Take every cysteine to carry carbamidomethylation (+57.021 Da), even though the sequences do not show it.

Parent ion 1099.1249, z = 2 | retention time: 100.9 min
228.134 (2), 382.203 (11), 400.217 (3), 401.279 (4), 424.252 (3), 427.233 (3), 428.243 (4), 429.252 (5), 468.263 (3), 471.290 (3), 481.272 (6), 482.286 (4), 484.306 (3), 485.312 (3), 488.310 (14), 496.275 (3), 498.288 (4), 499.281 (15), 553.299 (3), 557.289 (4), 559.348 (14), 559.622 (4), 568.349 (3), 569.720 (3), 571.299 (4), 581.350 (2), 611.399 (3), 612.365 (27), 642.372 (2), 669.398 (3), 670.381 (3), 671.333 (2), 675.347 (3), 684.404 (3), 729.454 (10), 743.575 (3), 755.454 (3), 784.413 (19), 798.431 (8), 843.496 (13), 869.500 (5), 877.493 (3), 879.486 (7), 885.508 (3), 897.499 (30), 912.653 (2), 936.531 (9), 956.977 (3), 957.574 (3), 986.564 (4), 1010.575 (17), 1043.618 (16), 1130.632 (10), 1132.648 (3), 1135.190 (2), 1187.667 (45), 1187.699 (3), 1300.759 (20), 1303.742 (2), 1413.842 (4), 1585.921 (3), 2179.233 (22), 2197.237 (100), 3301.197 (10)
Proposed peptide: VQVTAIGDILGSSINGLASLIR
Posterior probability: 0.99
Other possibilities: none close
Modifications: none; Error: -5.7 ppm; Explained intensity: 72%; Bonds covered: 15 of 21; Protein: CD109 antigen (CD109, A0A3Q1M6A2); Position in protein: 895-916; Species: Bos taurus; Measured neutral mass: 2196.235 Da
Annotation:
mz,ion
228.134,b2
400.217,int. QVTA
401.279,y3
428.243,b4
471.290,y4-17
481.272,b5-18
488.310,y4
499.281,b5
559.348,y5
612.365,b6
642.372,y13-17(2+)
669.398,b7
729.454,y7
784.413,b8
843.496,y8
869.500,a9
879.486,b9-18
885.508,y18(2+)
897.499,b9
1010.575,b10
1043.618,y10
1130.632,y11
1187.667,y12
1300.759,y13
1413.842,y14
1585.921,y16
2197.237,precursor

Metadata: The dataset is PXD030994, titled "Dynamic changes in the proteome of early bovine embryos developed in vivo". Derived from Bos taurus. The protein sample was treated with trypsin for digestion. Data were collected on timsTOF Pro.